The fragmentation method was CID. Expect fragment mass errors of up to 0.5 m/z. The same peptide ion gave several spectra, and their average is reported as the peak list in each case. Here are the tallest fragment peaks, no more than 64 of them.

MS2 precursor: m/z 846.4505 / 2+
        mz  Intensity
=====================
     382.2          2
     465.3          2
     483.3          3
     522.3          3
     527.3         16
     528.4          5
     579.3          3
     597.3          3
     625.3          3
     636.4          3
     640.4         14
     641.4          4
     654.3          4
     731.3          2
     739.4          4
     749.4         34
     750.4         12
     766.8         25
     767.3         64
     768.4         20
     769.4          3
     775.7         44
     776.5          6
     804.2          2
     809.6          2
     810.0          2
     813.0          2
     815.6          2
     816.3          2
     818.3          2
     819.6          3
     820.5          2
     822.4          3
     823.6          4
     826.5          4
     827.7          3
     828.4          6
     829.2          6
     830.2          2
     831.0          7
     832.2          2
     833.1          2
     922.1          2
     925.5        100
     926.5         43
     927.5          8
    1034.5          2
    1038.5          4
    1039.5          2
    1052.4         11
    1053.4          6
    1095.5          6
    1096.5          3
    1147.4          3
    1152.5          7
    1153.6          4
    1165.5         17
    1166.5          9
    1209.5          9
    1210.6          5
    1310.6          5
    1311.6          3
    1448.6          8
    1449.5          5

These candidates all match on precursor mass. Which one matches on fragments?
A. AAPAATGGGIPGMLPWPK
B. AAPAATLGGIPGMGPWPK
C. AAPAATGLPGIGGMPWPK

A - AAPAATGGGIPGMLPWPK.

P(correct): 99%
Assigned peaks: 382.2 is b5; 465.3 is b6-18; 483.3 is b6; 522.3 is b7-18; 527.3 is y4; 528.4 is y4 isotope; 579.3 is b8-18; 597.3 is b8; 640.4 is y5; 641.4 is y5 isotope; 654.3 is b9; 749.4 is b10-18; 750.4 is b10-18 isotope; 766.8 is y16-18^2 or y16-17^2; 767.3 is b10; 768.4 is b10 isotope; 775.7 is y16^2; 828.4 is y7; 925.5 is y8; 926.5 is y8 isotope; 1034.5 is b13-18; 1038.5 is y9; 1039.5 is y9 isotope; 1052.4 is b13; 1053.4 is b13 isotope; 1095.5 is y10; 1096.5 is y10 isotope; 1147.4 is b14-18; 1152.5 is y11; 1153.6 is y11 isotope; 1165.5 is b14; 1166.5 is b14 isotope; 1209.5 is y12; 1210.6 is y12 isotope; 1310.6 is y13; 1311.6 is y13 isotope; 1448.6 is b16; 1449.5 is b16 isotope